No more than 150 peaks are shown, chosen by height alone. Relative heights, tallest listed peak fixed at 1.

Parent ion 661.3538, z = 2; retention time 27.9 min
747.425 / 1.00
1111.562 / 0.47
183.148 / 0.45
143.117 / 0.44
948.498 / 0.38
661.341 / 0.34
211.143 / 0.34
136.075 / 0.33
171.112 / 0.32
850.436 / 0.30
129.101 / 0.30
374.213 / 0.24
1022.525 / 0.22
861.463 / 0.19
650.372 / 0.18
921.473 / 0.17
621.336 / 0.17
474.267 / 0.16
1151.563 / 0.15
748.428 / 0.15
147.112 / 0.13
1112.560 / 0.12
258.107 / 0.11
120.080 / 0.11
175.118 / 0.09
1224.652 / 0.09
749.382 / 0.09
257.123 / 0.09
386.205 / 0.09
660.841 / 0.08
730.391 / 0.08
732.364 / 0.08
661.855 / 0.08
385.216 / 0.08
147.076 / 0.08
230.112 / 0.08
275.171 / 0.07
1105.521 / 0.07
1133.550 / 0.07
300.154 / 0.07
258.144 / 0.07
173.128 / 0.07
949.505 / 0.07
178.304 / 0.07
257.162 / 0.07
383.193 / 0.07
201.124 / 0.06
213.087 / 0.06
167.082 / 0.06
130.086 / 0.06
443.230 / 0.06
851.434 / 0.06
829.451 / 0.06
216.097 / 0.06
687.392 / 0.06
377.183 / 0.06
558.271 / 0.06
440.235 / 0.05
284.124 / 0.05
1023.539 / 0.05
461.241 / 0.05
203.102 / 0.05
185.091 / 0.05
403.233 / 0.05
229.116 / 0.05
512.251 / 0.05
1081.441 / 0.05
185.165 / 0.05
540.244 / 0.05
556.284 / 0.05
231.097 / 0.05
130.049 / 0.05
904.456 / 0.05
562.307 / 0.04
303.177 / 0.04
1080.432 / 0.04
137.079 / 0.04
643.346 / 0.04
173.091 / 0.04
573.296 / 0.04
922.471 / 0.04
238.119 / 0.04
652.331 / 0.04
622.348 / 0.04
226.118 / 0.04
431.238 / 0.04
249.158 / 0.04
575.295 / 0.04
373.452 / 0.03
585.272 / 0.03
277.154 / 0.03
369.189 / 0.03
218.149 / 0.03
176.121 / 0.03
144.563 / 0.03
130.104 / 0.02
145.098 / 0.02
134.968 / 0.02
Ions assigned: Imm-Y 136.075 | Imm-Y iso1 137.079 | y1 175.118 | y1 iso1 176.121 | a2 183.148 | b2 211.143 | internal-LY-CO 249.158 | internal-LY 277.154 | y3 303.177 | y8^2 431.238 | y4 440.235 | b4-H2O 443.230 | b4 461.241 | y10^2 556.284 | y6 650.372 | y7-NH3 730.391 | y7 747.425 | y7 iso1 748.428 | y8 861.463 | y9 948.498 | y9 iso1 949.505 | y10 1111.562 | y10 iso1 1112.560 | y11 1224.652
Peptide call: PLYSNPPIHGAR
Estimated confidence: confident
Theoretical neutral mass: 1320.6939 Da | Precursor error: -0.6 ppm | Share of listed intensity explained: 40% | Observed mass: 1320.693 Da

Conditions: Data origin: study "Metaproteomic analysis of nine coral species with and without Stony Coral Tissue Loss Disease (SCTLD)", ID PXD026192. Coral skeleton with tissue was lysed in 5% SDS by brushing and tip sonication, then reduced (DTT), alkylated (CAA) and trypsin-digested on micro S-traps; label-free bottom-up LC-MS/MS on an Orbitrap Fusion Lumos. Sample conditions: organism: Dichocoenia stokesii; material: coral nubbin (tissue with skeleton). Protease for the digest: trypsin. Measurements were performed with Orbitrap Fusion Lumos as the instrument.